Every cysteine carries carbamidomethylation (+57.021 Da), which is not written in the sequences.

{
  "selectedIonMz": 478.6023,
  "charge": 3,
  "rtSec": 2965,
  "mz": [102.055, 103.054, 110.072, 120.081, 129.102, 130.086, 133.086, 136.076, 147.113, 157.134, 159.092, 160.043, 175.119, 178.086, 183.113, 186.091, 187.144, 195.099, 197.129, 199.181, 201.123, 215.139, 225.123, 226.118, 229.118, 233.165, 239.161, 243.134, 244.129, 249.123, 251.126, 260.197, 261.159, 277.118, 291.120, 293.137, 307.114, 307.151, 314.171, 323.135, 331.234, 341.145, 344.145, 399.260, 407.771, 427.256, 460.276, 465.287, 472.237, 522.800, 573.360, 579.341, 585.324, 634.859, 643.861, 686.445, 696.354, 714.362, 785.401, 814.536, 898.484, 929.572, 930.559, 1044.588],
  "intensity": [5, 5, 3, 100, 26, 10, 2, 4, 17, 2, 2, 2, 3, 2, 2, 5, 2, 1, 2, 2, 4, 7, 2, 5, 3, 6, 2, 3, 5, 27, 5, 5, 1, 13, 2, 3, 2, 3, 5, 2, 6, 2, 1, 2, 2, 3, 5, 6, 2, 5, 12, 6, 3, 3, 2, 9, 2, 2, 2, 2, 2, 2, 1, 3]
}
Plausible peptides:
1. FELDDKILEALK | 99%
Calculated mass: 1432.7813 Da; Precursor error: +2.6 ppm; Intensity explained: 79%; Backbone bonds with an ion: 11 of 11; Neutral mass: 1432.785 Da
Annotation:
y1	147.113
y2	260.197
y3	331.234
y4	460.276
y5	573.360
y6	686.445
y7	814.536
y7++	407.771
y8	929.572
y8++	465.287
y9	1044.588
y9++	522.800
y10++	579.341
y11++	643.861
b2	277.118
y1-H2O	129.102
y1-NH3	130.086
y7-NH3++	399.260
y11-H2O++	634.859
a2	249.123
int(LD-CO)	201.123
int(EL-CO)	215.139
int(EL-H2O)	225.123
int(LD)	229.118
int(EL)	243.134
int(DK)	244.129
int(LEA)	314.171
int(LDD)	344.145
int(ILEA)	427.256
int(LDDK)	472.237
immonium E	102.055
immonium F	120.081

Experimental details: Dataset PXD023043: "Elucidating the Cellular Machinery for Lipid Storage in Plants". This one is from Nicotiana benthamiana. Conditions of this sample: material: leaf GFP affinity capture eluate; extract: GFP-Trap pull-down, in-gel trypsin digest. Digestion protease: trypsin. The mass spectrometer was Q Exactive.